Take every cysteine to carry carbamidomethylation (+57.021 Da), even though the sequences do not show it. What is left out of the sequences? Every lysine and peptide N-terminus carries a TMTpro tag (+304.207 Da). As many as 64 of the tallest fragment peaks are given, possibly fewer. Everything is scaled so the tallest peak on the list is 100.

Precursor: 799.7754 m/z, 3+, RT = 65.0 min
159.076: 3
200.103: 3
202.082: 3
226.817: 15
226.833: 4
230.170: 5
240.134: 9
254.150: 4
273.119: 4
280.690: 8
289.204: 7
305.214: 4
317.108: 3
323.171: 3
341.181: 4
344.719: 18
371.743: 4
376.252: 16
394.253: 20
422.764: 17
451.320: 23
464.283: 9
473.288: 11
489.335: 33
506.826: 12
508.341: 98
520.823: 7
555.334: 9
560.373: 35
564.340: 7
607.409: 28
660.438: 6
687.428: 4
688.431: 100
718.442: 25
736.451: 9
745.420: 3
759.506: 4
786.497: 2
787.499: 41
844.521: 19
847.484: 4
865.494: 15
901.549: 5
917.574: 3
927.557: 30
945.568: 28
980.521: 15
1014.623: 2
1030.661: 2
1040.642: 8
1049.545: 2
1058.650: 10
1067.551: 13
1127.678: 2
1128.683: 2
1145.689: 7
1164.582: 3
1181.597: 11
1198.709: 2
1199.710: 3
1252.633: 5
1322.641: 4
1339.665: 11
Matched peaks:
ion	m/z
int. GT	159.076
int. AQ	200.103
int. NS	202.082
int. SAN	273.119
whole tag	305.214
int. NSD	317.108
b1	376.252
y1	451.320
b2	489.335
y2	508.341
b3	560.373
y3	607.409
a4	660.438
b4	688.431
y4-18	718.442
y4	736.451
a5	759.506
b5	787.499
b6	844.521
y5-18	847.484
y5	865.494
a7	917.574
b7-18	927.557
b7	945.568
y6	980.521
a8	1030.661
b8-18	1040.642
y7-18	1049.545
b8	1058.650
y7	1067.551
b9-18	1127.678
b9-18 13C	1128.683
b9	1145.689
y8	1181.597
b10-18	1198.709
b10-18 13C	1199.710
y9	1252.633
y10-17	1322.641
y10	1339.665
Potential peptides:
#1 AIAQVGTISANSDET[+27.9949]VGK, 0.90
Calculated mass: 2396.3044 Da | Error: -0.0 ppm | Bond coverage: 17 of 17 | Observed mass: 2396.304 Da | Residues the ladder does not order: none

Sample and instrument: Proteolytic enzyme: trypsin. MS instrument: Orbitrap Fusion Lumos.